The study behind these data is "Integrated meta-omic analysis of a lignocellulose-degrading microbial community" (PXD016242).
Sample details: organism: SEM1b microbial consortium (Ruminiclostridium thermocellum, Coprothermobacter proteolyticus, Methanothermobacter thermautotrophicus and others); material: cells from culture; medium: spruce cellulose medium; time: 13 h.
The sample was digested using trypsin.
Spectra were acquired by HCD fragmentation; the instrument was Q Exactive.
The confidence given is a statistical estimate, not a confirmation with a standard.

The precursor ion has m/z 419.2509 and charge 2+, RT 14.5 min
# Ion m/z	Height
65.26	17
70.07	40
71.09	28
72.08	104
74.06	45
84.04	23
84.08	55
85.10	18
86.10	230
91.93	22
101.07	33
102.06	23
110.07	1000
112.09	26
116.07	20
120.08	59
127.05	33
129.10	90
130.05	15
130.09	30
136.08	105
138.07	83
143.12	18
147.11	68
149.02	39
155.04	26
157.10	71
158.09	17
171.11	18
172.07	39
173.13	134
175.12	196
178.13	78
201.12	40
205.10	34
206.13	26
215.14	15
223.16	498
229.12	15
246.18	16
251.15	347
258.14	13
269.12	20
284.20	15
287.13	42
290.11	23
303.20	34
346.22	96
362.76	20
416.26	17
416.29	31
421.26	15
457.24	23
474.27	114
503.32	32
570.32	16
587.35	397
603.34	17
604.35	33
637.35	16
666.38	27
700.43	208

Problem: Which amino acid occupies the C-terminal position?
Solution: Arginine, R.

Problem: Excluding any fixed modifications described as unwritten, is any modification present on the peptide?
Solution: Modifications to report: none.

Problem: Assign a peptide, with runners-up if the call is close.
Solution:
1. HLLGIER (prob. 99%)

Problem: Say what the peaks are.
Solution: 84.04 [immonium E-H2O] | 86.10 [immonium L/I] | 102.06 [immonium E] | 110.07 [immonium H] | 112.09 [immonium R-NH3] | 143.12 [int LG-CO] | 158.09 [y1-NH3] | 171.11 [int LG] | 175.12 [y1] | 223.16 [a2] | 251.15 [b2] | 284.20 [int LLG] | 287.13 [y2-NH3] | 346.22 [b3-H2O] | 421.26 [b4] | 457.24 [y4-NH3] | 474.27 [y4] | 570.32 [y5-NH3] | 587.35 [y5] | 700.43 [y6]

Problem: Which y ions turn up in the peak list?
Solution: y1, y4, y5 and y6.

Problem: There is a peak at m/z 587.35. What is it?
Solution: The ion at m/z 587.35 is y5, corresponding to the last 5 residues (LGIER), charge 1+.

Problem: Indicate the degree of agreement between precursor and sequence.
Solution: The calculated value is m/z 419.2507, and the resulting error is +0.5 ppm.

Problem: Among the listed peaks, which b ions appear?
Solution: b2 and b4.